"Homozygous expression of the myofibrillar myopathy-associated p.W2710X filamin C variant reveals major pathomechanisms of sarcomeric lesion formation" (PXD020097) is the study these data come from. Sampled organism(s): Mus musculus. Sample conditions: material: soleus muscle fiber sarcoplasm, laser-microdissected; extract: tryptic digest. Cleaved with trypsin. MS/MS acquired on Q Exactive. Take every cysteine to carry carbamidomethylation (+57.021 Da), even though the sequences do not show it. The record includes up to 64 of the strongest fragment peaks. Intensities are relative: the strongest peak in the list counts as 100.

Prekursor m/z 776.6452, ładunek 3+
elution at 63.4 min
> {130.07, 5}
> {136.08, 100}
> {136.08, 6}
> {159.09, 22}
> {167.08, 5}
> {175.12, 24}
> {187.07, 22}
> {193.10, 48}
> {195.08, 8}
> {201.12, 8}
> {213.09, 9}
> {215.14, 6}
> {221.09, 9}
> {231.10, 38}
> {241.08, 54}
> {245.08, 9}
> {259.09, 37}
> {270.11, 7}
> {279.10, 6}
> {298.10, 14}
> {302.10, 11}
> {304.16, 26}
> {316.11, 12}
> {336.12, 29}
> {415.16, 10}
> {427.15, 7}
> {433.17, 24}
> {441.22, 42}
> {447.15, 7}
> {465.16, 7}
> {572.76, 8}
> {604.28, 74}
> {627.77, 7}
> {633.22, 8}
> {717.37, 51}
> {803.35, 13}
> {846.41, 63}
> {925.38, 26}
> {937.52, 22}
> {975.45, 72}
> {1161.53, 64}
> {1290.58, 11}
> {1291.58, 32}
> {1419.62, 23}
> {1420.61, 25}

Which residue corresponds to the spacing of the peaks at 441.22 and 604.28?
Gap: 163.06 | Match: tyrosine (Y) | Residue mass: 163.06

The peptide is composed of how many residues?
18 residues long.

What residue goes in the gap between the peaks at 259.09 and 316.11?
For a gap of 57.02, the match is glycine (G), with residue mass 57.02.

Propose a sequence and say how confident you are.
1) EEGYDEGEEEWEEIYHER - secure

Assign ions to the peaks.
[(136.08, "Y immonium"), (159.09, "W immonium"), (175.12, "y1"), (187.07, "internal-EG"), (193.10, "internal-GY-CO"), (221.09, "internal-GY"), (231.10, "a2"), (241.08, "b2-H2O"), (245.08, "internal-DE"), (259.09, "b2"), (279.10, "internal-YD"), (298.10, "b3-H2O"), (302.10, "internal-DEG"), (304.16, "y2"), (316.11, "b3"), (336.12, "internal-GYD"), (441.22, "y3"), (465.16, "internal-EGYD"), (572.76, "y8-NH3^2+"), (604.28, "y4"), (717.37, "y5"), (803.35, "y12^2+"), (846.41, "y6"), (925.38, "y14^2+"), (975.45, "y7"), (1161.53, "y8"), (1290.58, "y9"), (1419.62, "y10"), (1420.61, "y10 isotope")]

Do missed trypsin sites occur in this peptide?
It has none.

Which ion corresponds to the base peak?
The signal at m/z 136.08 corresponds to Y immonium, namely the immonium ion of tyrosine.